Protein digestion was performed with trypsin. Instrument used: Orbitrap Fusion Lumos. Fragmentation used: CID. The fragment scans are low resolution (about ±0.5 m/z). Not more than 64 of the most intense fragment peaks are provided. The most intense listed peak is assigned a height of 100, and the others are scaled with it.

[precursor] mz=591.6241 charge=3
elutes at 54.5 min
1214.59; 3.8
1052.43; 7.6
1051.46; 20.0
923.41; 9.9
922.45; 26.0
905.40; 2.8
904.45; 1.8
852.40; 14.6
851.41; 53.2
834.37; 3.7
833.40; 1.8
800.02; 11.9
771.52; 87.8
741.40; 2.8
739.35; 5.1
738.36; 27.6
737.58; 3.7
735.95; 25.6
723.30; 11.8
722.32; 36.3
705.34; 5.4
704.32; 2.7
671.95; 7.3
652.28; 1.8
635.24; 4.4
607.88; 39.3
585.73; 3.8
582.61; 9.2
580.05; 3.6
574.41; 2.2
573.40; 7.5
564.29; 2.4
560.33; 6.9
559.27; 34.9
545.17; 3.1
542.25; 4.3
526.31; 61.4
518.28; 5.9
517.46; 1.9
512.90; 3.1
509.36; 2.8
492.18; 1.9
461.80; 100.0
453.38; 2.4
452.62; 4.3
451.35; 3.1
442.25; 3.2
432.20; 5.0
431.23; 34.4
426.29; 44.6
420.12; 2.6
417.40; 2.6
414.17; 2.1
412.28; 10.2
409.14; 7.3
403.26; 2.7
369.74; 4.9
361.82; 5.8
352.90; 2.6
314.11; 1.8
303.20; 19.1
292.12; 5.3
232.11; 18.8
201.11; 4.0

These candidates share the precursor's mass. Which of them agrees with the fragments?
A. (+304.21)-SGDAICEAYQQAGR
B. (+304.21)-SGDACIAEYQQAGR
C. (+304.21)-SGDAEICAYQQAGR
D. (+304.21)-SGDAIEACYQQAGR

B fits best. How many b and y ions match? 14 for A, 16 for B, 10 for C and 11 for D.

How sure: very strong
Fragment assignments: 232.11 [y_2]; 303.20 [y_3]; 361.82 [y_6 2+]; 414.17 [y_4-NH3]; 426.29 [y_7 2+]; 431.23 [y_4]; 432.20 [y_4 iso1]; 461.80 [y_8 2+ or b_7 2+]; 518.28 [y_9 2+]; 526.31 [b_8 2+]; 542.25 [y_5-NH3]; 559.27 [y_5]; 560.33 [y_5 iso1]; 564.29 [b_3]; 607.88 [b_9 2+]; 635.24 [b_4]; 671.95 [b_10 2+]; 704.32 [y_6-H2O]; 705.34 [y_6-NH3]; 722.32 [y_6]; 723.30 [y_6 iso1]; 735.95 [b_11 2+]; 738.36 [b_5]; 739.35 [b_5 iso1]; 771.52 [b_12 2+]; 800.02 [b_13 2+]; 851.41 [y_7 or b_6]; 922.45 [y_8 or b_7]; 1051.46 [b_8]; 1052.43 [b_8 iso1]; 1214.59 [b_9]